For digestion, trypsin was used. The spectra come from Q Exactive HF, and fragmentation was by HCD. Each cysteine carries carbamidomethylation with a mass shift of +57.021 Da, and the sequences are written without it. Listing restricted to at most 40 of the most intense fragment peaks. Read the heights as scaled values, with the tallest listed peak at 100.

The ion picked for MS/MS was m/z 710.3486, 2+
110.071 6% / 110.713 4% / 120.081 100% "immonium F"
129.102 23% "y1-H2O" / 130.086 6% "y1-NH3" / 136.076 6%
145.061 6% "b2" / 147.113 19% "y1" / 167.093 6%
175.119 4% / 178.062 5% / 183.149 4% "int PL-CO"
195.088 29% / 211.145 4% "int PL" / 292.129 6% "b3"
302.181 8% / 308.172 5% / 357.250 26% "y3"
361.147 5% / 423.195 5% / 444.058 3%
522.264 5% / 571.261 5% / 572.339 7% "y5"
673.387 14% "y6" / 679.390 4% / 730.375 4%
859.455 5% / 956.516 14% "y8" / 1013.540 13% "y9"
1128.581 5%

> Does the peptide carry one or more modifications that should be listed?
No modifications to list.

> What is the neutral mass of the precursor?
1418.683 Da; that is (m/z − 1.00728) times 2.

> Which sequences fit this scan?
SGFDGPWTTNPLK - very high

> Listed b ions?
b2 and b3.

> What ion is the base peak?
m/z 120.081: immonium F, the immonium ion of phenylalanine.